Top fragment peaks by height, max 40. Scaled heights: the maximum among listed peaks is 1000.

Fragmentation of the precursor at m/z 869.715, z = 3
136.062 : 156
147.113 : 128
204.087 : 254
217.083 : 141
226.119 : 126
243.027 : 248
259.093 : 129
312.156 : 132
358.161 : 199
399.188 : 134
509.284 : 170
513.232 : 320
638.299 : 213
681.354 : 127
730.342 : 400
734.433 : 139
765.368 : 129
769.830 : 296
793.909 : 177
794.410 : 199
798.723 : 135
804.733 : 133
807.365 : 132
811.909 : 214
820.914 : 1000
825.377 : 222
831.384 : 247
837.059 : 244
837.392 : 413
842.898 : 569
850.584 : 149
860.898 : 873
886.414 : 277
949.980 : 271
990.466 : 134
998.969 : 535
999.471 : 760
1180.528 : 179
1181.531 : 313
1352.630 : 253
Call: DTLS[+79.9663]NPQSPQPSPYNS[+79.9663]PKPQHK
Probability correct: 0.80
Competing matches: DTLS[+79.9663]NPQSPQPS[+79.9663]PYNSPKPQHK, 0.05
Same sequence; the site is what is uncertain.
Protein match: E3 ubiquitin-protein ligase NEDD4-like (NEDD4L, Q96PU5)
Position in protein: 472-493
Species: Homo sapiens
Ion assignments, taking the likeliest candidate: 999.471 -> y17++ 13C, 842.898 -> y14++, 998.969 -> y17++, 837.392 -> parent-H3PO4+++ 13C, 730.342 -> y12++, 513.232 -> b5-H3PO4, 886.414 -> y15++, 949.980 -> y17-H3PO4++, 837.059 -> parent-H3PO4+++, 825.377 -> b8-H3PO4, 638.299 -> y10++, 794.410 -> y14-H3PO4++ 13C, 793.909 -> y14-H3PO4++, 509.284 -> y4, 217.083 -> b2, 734.433 -> y6, 990.466 -> y17-NH3++, 399.188 -> b4-H3PO4, 312.156 -> b3-H2O, 147.113 -> y1, 681.354 -> y12-H3PO4++

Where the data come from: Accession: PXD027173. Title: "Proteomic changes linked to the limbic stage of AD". Sample organism: Homo sapiens. The sample: material: brain tissue, entorhinal cortex; clinical group: Alzheimer's disease (Braak stage III-IV); extract: Fe(III)-IMAC phosphopeptide enrichment. Digestion enzyme: trypsin. Peptides were fragmented with HCD and the spectra were recorded on Q Exactive HF.